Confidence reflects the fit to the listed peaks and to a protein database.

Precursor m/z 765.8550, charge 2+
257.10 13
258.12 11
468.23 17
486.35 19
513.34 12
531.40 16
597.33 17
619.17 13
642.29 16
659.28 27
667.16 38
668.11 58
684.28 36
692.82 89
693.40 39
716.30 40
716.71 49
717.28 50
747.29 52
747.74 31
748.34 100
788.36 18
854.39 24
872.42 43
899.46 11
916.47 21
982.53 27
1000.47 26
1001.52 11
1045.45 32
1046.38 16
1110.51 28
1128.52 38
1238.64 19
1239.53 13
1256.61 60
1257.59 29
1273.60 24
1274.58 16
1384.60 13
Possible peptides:
1. EKVEEQEQQQQQ: 99%
Chemical formula: C61H99N19O27; Calculated mass: 1529.6958 Da; Precursor mass error: -0.2 ppm; Bond coverage: 9 of 11; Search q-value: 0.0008; Source protein: Small ribosomal subunit protein uS10 (RPS20, P38701); Residues: 7-18; Termini: one end was not made by the enzyme; Stretches of unproven order: E1-K2, V3-E4
Peak identities: b11^2 (692.82); b10 (1256.61); b7 (872.42); b9 (1128.52); y8 (1045.45); b10 13C (1257.59); b9-H2O (1110.51); b8-H2O (982.53); y5 (659.28); b8 (1000.47); b7-H2O (854.39); y10 (1273.60); y7 (916.47); b4 (486.35); b10-H2O (1238.64); y6 (788.36); b4-H2O (468.23); b5-H2O (597.33); y4 (531.40); y8 13C (1046.38); y10 13C (1274.58); y5-NH3 (642.29); b11 (1384.60); y2-H2O (257.10); y4-H2O (513.34); b8 13C (1001.52); y7-NH3 (899.46)

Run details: Material from Saccharomyces cerevisiae was analysed. Digestion of the proteins employed trypsin. These spectra were measured on Orbitrap Eclipse. Fragment m/z values are accurate only to about 0.5.